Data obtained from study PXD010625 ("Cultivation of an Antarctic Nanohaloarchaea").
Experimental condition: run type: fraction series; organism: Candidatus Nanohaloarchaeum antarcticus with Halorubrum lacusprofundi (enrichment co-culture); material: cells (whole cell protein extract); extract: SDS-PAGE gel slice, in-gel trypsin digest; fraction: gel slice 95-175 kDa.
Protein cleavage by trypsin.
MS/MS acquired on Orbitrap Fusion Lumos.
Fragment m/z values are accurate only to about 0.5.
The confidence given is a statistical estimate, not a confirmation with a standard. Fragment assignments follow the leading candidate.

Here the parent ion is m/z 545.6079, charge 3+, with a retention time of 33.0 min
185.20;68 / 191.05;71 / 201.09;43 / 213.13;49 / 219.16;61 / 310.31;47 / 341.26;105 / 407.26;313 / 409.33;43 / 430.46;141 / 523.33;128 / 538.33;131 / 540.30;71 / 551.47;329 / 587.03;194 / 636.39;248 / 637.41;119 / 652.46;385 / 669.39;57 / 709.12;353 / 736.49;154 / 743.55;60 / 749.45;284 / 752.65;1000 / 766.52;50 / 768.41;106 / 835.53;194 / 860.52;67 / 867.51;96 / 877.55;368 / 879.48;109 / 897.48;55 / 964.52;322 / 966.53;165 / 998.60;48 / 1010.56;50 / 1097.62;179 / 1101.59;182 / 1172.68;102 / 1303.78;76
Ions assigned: {"310.31": "y2 +YK", "407.26": "y3 +P", "538.33": "y4 +M", "637.41": "y5 +V", "736.49": "y6 +V", "835.53": "y7 +V", "964.52": "y8 +E", "1101.59": "y9 +H", "551.47": "y9^2", "1172.68": "y10 +A", "587.03": "y10^2", "1303.78": "y11 +M", "652.46": "y11^2", "709.12": "y12^2 +I", "752.65": "y13^2 +S", "219.16": "b2 +MS", "998.60": "b9", "1097.62": "b10 +V", "409.33": "y7-18^2", "743.55": "y13-18^2", "201.09": "b2-18", "191.05": "a2"}
Possible peptides:
- MSIMAHEVVVMPYK - 99%
Modified residues: none
Share of listed intensity explained: 67%
Bonds covered: 12 of 13
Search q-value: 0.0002
Measured neutral mass: 1633.802 Da
Residues whose order the peaks leave open: Y13-K14